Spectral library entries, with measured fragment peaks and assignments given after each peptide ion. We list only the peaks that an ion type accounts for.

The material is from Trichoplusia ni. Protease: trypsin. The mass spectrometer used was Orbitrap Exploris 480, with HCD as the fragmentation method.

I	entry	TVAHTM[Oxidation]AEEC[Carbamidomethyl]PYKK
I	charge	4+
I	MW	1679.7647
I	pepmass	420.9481
Peak m/z	Intensity	Annotation
129.102	100	y1-H2O
130.086	24	y1-NH3
133.043	34	Imm-C(cam)
136.076	10	Imm-Y
147.113	35	y1
173.128	83	a2
183.112	7	b2-H2O
201.123	27	b2
244.166	13	a3
268.164	6	y4 2+
275.208	20	y2
310.150	9	internal-AHT
389.217	8	internal-PYK
438.272	8	y3
468.216	7	y7-H2O 2+
527.249	8	y13 3+
535.324	44	y4
695.360	8	y5
705.317	7	y11 2+
824.400	7	y6
Reliability: 0.99

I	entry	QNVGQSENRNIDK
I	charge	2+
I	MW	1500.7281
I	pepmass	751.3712
Peak m/z	Intensity	Annotation
129.102	18	y1-H2O
130.086	13	y1-NH3
147.113	22	y1
215.114	8	a2
225.098	31	b2-H2O
226.082	26	b2-NH3
243.109	57	b2
262.140	41	y2
314.182	7	a3
324.168	16	b3-H2O
325.151	17	b3-NH3
342.177	22	b3
382.172	13	b4-NH3
399.199	8	b4
510.231	5	b5-NH3
543.767	6	y9-NH3 2+
555.257	8	b10-H2O 2+
580.787	15	y10 2+
630.321	15	y11 2+
645.365	7	y5
669.316	21	b12-H2O 2+
678.321	16	b12 2+
687.345	14	y12 2+
742.366	77	precursor-H2O 2+
742.861	100	precursor-NH3 2+
759.413	16	y6
870.448	7	y7-H2O
871.433	9	y7-NH3
888.454	18	y7
958.457	13	y8-NH3
975.485	36	y8
1086.515	8	y9-NH3
1103.534	9	y9
1110.494	12	b10-NH3
1142.554	7	y10-H2O
1143.544	18	y10-NH3
1160.565	90	y10
1223.588	5	b11-NH3
1240.594	6	b11
1259.633	34	y11
1338.609	11	b12-NH3
1355.625	11	b12
Reliability: 0.99